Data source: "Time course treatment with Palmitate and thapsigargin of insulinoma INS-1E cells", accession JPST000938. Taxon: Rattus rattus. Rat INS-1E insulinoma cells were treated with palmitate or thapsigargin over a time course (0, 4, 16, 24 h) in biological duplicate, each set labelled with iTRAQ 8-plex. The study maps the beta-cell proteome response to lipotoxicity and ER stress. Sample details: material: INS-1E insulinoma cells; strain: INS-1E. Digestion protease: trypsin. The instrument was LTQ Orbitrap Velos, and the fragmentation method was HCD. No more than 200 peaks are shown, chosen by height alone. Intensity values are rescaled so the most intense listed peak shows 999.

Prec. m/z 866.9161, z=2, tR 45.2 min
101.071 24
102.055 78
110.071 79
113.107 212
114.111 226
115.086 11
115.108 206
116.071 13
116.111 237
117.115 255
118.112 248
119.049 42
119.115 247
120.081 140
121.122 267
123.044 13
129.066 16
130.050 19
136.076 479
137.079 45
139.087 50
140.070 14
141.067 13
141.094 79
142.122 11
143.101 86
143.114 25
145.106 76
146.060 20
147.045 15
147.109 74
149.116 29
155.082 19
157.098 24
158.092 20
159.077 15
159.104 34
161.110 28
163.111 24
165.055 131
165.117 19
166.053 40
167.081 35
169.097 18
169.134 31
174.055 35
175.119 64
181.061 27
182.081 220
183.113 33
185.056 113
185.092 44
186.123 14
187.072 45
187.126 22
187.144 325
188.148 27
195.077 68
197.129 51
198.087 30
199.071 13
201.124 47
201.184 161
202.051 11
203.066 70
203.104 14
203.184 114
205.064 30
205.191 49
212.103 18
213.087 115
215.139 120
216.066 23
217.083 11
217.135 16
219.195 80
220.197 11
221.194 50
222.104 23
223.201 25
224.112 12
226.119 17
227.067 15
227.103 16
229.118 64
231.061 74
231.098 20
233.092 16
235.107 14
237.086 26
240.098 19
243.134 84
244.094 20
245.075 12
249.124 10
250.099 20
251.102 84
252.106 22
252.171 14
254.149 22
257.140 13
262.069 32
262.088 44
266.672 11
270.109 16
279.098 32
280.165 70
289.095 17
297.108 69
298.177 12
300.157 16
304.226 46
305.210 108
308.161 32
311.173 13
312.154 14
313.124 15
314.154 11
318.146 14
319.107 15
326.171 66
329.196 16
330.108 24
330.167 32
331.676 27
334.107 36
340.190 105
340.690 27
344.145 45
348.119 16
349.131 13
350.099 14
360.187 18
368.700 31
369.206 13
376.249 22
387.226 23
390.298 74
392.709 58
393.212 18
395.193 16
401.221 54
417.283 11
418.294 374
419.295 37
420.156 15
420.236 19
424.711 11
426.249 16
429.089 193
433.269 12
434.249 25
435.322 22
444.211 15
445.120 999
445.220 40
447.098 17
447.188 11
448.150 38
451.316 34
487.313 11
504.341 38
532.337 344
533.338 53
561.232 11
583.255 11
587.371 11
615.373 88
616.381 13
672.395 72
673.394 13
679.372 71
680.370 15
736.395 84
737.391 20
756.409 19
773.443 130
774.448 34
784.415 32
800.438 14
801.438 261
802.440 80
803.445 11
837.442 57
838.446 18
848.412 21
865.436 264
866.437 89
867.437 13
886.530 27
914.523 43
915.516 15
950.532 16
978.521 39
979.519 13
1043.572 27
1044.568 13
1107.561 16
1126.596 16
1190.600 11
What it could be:
#1 [+304.2054]-LNM[+15.9949]GEIETLDDY (confidence 0.99)
PTMs: an iTRAQ 8-plex tag on the N-terminus and oxidation on M3
Formula: C67[13C]7H117N16[15N]O28S
Theoretical neutral mass: 1731.8180 Da
Intensity explained: 42%
Bonds covered: 8 of 11
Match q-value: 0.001
Order not shown by the fragments: E5-I6, T8-D10
Peak labels: 136.08 -> immonium Y, 418.29 -> b1, 532.34 -> b2, 121.12 -> tag reporter, 801.44 -> b5-CH4SO, 117.12 -> tag reporter, 118.11 -> tag reporter, 119.12 -> tag reporter, 116.11 -> tag reporter, 114.11 -> tag reporter, 182.08 -> y1, 113.11 -> tag reporter, 115.11 -> tag reporter, 305.21 -> cleaved tag, 615.37 -> b3-CH4SO, 736.40 -> b4, 802.44 -> b5-CH4SO 13C, 102.06 -> immonium E, 390.30 -> a1, 672.40 -> b4-CH4SO, 679.37 -> b3, 297.11 -> y2, 533.34 -> b2 13C, 344.15 -> int(LDD), 137.08 -> immonium Y 13C, 914.52 -> b6-CH4SO, 978.52 -> b6, 504.34 -> a2, 448.15 -> int(NM[+15.9949]GE), 419.30 -> b1 13C, 334.11 -> int(M[+15.9949]GE), 330.17 -> int(TLD), 279.10 -> y2-H2O, 1043.57 -> b7-CH4SO, 848.41 -> b5-NH3, 737.39 -> b4 13C, 950.53 -> a6, 1107.56 -> b7, 300.16 -> int(GEI), 319.11 -> int(NM[+15.9949]G), 915.52 -> b6-CH4SO 13C, 680.37 -> b3 13C, 312.15 -> int(TLD-H2O), 1044.57 -> b7-CH4SO 13C, 673.39 -> b4-CH4SO 13C, 979.52 -> b6 13C, 616.38 -> b3-CH4SO 13C, 1190.60 -> b8-H2O, 447.19 -> int(M[+15.9949]GEI), 803.45 -> b5-CH4SO 13C2